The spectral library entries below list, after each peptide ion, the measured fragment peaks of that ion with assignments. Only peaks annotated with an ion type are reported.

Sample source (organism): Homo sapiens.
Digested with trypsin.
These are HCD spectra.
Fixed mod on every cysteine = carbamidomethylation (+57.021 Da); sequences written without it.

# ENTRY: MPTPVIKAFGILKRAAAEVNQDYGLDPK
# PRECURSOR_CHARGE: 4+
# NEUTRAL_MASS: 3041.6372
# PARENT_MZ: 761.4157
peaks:
'244.165': 100 (y2)
'129.102': 31 (y1-H2O)
'226.155': 22 (y2-H2O)
'330.147': 20 (b3)
'692.370': 15 (y6)
'147.113': 13 (y1)
'807.391': 11 (y7)
'529.298': 11 (y5)
'310.212': 9 (internal PVI)
'998.078': 7 (b19 2+ isotope)
'280.164': 7 (internal TPV-H2O)
'449.202': 7 (internal DYGL)
'130.086': 7 (y1-NH3)
'120.081': 7 (imm F)
'948.051': 7 (b18 2+)
'136.075': 6 (imm Y)
'229.100': 6 (b2)
'883.532': 6 (b17 2+)
'201.105': 5 (a2)
'703.394': 5 (b20 3+)
'1054.604': 4 (b20 2+)
'997.584': 4 (b19 2+)
'1138.614': 4 (y21 2+)
'905.170': 4 (y25 3+)
'359.191': 4 (y3)
'298.176': 4 (internal TPV)
'939.534': 4 (b18-NH3 2+)
'508.311': 4 (internal PTPVI)
'1049.505': 3 (y9)
'358.134': 3 (internal NQD)
'935.457': 3 (y8)
'1286.195': 3 (b24 2+)
'509.341': 3 (internal PVIKA)
'736.868': 3 (y14-H2O 2+)
'227.138': 2 (y2-NH3)
'395.227': 2 (internal PTPV)
'526.267': 2 (b5)
'656.411': 2 (internal PVIKAF)
END
Confidence in the match: confident

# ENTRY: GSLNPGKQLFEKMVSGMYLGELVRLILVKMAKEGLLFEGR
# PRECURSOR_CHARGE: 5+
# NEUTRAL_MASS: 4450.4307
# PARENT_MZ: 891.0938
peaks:
'791.442': 100 (y7)
'240.134': 79 (b3-H2O)
'1007.910': 78 (y27 3+)
'920.485': 77 (y8)
'232.140': 46 (y2)
'974.896': 46 (y26 3+)
'1250.672': 44 (y11)
'1119.603': 43 (y10)
'228.134': 43 (internal LN)
'715.872': 43 (b13 2+)
'1049.574': 43 (y9 isotope)
'372.188': 39 (b4)
'1051.582': 37 (y28 3+)
'508.253': 37 (y4)
'945.873': 36 (y25 3+)
'1171.616': 35 (b11)
'621.338': 35 (y5)
'1048.580': 33 (y9)
'800.427': 32 (b15-NH3 2+)
'765.406': 31 (b14 2+)
'1042.576': 24 (b10)
'1462.321': 23 (y26 2+ isotope)
'283.177': 14 (internal PGK)
'136.076': 13 (imm Y)
'625.832': 12 (y11 2+)
'887.688': 12 (precursor-NH3 5+)
'734.419': 11 (y6)
'707.365': 11 (b13-NH3 2+)
'120.081': 10 (imm F)
'524.794': 10 (y9 2+)
'1461.811': 10 (y26 2+)
'258.145': 10 (b3)
'902.473': 10 (y8-H2O)
'883.181': 10 (y23 3+)
'1154.596': 10 (b11-NH3)
'895.485': 9 (b9)
'344.195': 9 (a4)
'706.872': 9 (b13-H2O 2+)
'560.313': 7 (y10 2+)
'175.120': 7 (y1)
'452.215': 7 (b5-NH3)
END
Confidence in the match: confident